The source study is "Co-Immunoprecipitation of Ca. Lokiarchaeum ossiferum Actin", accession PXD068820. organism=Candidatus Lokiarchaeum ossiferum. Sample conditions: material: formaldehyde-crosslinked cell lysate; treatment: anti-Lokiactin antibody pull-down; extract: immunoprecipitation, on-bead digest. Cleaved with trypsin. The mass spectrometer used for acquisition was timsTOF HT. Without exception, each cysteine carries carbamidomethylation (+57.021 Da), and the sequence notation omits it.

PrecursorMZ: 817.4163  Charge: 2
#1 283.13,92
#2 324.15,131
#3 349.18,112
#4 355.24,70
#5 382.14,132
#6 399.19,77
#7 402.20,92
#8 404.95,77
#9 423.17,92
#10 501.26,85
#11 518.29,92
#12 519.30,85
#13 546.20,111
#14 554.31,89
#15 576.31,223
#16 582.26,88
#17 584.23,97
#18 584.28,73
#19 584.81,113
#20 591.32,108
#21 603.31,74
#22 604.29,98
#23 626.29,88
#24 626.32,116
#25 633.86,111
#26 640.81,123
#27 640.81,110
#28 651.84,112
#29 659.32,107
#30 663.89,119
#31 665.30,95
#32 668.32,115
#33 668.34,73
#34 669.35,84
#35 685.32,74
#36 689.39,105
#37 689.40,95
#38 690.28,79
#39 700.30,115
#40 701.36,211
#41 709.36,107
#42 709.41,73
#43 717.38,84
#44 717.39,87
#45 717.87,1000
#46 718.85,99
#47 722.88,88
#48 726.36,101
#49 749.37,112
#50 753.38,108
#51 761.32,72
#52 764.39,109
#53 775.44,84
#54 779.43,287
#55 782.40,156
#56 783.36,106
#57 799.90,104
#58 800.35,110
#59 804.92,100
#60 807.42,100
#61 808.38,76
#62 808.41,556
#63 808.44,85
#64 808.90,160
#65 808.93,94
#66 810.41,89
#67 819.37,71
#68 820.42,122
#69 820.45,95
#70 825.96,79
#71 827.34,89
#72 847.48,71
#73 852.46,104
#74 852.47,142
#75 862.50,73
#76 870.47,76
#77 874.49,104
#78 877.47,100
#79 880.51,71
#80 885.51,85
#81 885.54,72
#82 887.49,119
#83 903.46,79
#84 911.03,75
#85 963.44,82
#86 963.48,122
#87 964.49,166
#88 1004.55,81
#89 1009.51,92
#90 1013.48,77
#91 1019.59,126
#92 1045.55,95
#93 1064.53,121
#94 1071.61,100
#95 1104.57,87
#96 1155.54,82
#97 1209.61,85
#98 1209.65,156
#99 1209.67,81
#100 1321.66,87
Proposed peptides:
1. NANVGVAMGITGTDVSK	very likely
Modified residues: none; Elemental formula: C67H116N20O25S; Theoretical neutral mass: 1632.8141 Da; Cleavages seen: 4 of 16; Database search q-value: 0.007; Species: Candidatus Lokiarchaeum; Neutral mass: 1632.818 Da; Stretches of unproven order: N1-V4, G5-A7, I10-K17
Interpreted peaks: 399.19 -> b4+ | 626.32 -> b7+ | 808.41 -> p-H2O++ | 808.90 -> p-NH3++ | 820.45 -> y8+ | 877.47 -> y9+